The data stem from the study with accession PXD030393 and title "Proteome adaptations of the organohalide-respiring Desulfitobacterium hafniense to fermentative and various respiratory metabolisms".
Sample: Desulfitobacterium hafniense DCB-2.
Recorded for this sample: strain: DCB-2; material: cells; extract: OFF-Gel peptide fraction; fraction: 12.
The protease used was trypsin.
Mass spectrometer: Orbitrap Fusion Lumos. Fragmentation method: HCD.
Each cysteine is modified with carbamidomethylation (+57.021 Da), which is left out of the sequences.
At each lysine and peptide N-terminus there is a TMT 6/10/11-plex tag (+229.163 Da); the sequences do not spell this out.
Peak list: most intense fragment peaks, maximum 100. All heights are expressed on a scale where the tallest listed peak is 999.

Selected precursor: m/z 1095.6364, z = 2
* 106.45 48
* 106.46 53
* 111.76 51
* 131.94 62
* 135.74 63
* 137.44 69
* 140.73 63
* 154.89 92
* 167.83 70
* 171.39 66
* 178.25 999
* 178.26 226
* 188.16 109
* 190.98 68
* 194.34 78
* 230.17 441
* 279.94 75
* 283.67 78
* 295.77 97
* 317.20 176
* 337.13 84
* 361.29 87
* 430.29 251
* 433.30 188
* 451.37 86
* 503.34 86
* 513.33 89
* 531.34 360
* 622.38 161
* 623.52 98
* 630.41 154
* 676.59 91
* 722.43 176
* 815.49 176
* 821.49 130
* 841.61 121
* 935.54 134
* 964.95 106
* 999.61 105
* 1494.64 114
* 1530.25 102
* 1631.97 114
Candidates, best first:
1) SITVGQLAQGANVTSTGK [0.99]
Modifications: only the fixed ones; Elemental formula: C88[13C]8H166N24[15N]2O31; Precursor mass error: +7.4 ppm; Matched intensity: 41%; From protein: Flagellar hook-associated protein 2 (Dhaf_4166, B8FTT2); Residues: 98-115; Taxon: Desulfitobacterium hafniense; Neutral mass: 2189.258 Da; Order not fixed by the main ion series: G5-Q6, L7-A8, Q9-A11, T14-T16, G17-K18
Assigned peaks: 433.30 is y2, 722.43 is y5, 821.49 is y6, 935.54 is y7, 317.20 is b1, 430.29 is b2, 531.34 is b3, 630.41 is b4, 815.49 is b6, 999.61 is b8, 513.33 is b3-18, 503.34 is a3, 230.17 is intact tag